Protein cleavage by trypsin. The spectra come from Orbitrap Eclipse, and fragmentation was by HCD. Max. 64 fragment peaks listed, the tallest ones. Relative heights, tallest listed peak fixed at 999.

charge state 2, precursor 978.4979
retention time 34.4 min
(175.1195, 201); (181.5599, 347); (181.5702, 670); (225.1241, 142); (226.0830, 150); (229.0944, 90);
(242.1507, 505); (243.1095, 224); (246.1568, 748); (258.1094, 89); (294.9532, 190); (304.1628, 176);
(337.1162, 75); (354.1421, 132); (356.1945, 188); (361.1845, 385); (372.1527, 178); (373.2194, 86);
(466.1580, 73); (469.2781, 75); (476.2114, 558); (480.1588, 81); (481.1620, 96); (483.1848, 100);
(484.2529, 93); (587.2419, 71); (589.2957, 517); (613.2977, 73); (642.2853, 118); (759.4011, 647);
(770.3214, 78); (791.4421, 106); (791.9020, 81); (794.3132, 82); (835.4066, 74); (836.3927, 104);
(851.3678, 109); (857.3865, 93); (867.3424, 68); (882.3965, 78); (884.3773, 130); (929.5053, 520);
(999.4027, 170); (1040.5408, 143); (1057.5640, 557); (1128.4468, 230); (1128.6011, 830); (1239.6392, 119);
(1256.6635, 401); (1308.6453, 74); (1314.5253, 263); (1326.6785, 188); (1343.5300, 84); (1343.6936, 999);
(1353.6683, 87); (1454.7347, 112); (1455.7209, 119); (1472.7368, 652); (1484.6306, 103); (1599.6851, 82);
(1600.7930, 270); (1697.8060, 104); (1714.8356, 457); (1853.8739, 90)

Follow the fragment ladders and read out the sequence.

Precursor: m/z 978.4979; charge: 2+; neutral mass: 1954.981 Da.

y ions read from the C-terminal end; the starting point is water plus a proton (19.018):
y1 175.1195: +156.1017 = R
y2 246.1568: +71.0373 = A
y3 361.1845: +115.0277 = D
y4 476.2114: +115.0269 = D
y5 589.2957: +113.0843 = L/I
y 759.4011: +170.1054 = a mass that would fit A + V, or G + L/I
y 929.5053: +170.1042 = a mass that would fit A + V, or G + L/I
y 1057.5640: +128.0587 = Q
y 1128.6011: +71.0371 = A
y 1256.6635: +128.0624 = Q
y 1343.6936: +87.0301 = S
y 1472.7368: +129.0432 = E
y 1600.7930: +128.0562 = Q
y 1714.8356: +114.0426 = N
From the last y ion up to MH+: 241.15 = a mass that would fit L/I + Q

b ladder, starting at 1.007 for a proton, read from the N-terminus:
b2 242.1507: +241.1434 = a mass that would fit L/I + Q
b3 356.1945: +114.0438 = N
b4 484.2529: +128.0584 = Q
b5 613.2977: +129.0448 = E

These singly charged ions give only part of the sequence: <gap 241.1434>NQESQAQ<gap 170.1042><gap 170.1054>LDDAR. I and L are not distinguished.

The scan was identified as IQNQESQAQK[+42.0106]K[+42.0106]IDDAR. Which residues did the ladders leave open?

Gap 241.1434 -> IQ (241.143)
Gap 170.1042 -> K[+42.0106] (170.106)
Gap 170.1054 -> K[+42.0106] (170.106)
Total: 1954.971 Da calculated, 1954.981 Da from the precursor.

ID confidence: very likely, 90%
Fragment assignments: y1 = 175.12, y2 = 246.16, y3 = 361.18, y4 = 476.21, y5 = 589.30, y6 = 759.40, y7 = 929.51, y8 = 1057.56, y9 = 1128.60, y10 = 1256.66, y11 = 1343.69, y12 = 1472.74, y13 = 1600.79, y14 = 1714.84, b2 = 242.15, b3 = 356.19, b4 = 484.25, b5 = 613.30, y8-NH3 = 1040.54, y10-NH3 = 1239.64, y11-NH3 = 1326.68, y12-H2O = 1454.73, y12-NH3 = 1455.72, y13-H2O 2+ = 791.90, y14-NH3 = 1697.81, b2-NH3 = 225.12, b8-NH3 = 882.40, int(QN) = 243.11, int(QE) = 258.11, int(NQE-H2O) = 354.14, int(NQE) = 372.15, int(QK[+42.0106]K[+42.0106]) = 469.28